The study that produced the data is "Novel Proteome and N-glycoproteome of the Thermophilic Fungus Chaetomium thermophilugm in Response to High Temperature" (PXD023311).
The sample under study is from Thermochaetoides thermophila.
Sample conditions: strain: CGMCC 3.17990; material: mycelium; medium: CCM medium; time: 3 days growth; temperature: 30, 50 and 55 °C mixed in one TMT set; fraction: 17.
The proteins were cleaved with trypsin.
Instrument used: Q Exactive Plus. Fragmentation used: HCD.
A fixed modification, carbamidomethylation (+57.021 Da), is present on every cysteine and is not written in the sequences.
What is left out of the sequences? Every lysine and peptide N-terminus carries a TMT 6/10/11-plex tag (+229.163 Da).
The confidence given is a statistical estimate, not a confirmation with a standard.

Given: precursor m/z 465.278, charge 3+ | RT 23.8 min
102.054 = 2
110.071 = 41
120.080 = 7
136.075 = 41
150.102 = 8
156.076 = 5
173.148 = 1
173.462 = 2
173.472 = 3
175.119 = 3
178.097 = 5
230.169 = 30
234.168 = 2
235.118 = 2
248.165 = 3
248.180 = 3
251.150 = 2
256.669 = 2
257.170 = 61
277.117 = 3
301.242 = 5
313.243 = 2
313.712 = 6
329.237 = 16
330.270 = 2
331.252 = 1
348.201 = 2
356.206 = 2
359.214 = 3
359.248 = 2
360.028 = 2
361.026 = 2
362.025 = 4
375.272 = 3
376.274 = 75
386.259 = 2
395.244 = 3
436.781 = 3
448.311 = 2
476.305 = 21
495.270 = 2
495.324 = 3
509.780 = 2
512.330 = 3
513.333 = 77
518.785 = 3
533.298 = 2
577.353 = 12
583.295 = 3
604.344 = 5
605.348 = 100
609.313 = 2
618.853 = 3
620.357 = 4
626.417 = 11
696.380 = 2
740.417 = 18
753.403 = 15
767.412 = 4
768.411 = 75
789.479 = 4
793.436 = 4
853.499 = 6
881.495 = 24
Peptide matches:
* VFEYLHK | firm, 99%
PTMs: only the fixed ones
Formula: C62[13C]8H106N12[15N]2O15
Theoretical neutral mass: 1392.8171 Da
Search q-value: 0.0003
Protein's organism: Chaetomium thermophilum
Precursor neutral mass: 1392.812 Da
Residues whose order the peaks leave open: none
Peaks accounted for:
102.054 = 2 <Imm-E>
110.071 = 41 <Imm-H>
120.080 = 7 <Imm-F>
136.075 = 41 <Imm-Y>
150.102 = 8 <?>
156.076 = 5 <?>
173.148 = 1 <?>
173.462 = 2 <?>
173.472 = 3 <?>
175.119 = 3 <?>
178.097 = 5 <?>
230.169 = 30 <tag ion>
234.168 = 2 <?>
235.118 = 2 <?>
248.165 = 3 <?>
248.180 = 3 <?>
251.150 = 2 <int. LH>
256.669 = 2 <?>
257.170 = 61 <y2²⁺>
277.117 = 3 <int. FE>
301.242 = 5 <a1>
313.243 = 2 <?>
313.712 = 6 <y3²⁺>
329.237 = 16 <b1>
330.270 = 2 <?>
331.252 = 1 <?>
348.201 = 2 <?>
356.206 = 2 <?>
359.214 = 3 <?>
359.248 = 2 <y1-NH3>
360.028 = 2 <?>
361.026 = 2 <?>
362.025 = 4 <?>
375.272 = 3 <?>
376.274 = 75 <y1>
386.259 = 2 <?>
395.244 = 3 <y4²⁺>
436.781 = 3 <?>
448.311 = 2 <a2>
476.305 = 21 <b2>
495.270 = 2 <?>
495.324 = 3 <y2-H2O>
509.780 = 2 <b6²⁺>
512.330 = 3 <?>
513.333 = 77 <y2>
518.785 = 3 <?>
533.298 = 2 <y6²⁺>
577.353 = 12 <a3>
583.295 = 3 <?>
604.344 = 5 <?>
605.348 = 100 <b3>
609.313 = 2 <?>
618.853 = 3 <?>
620.357 = 4 <?>
626.417 = 11 <y3>
696.380 = 2 <?>
740.417 = 18 <a4>
753.403 = 15 <?>
767.412 = 4 <?>
768.411 = 75 <b4>
789.479 = 4 <y4>
793.436 = 4 <?>
853.499 = 6 <a5>
881.495 = 24 <b5>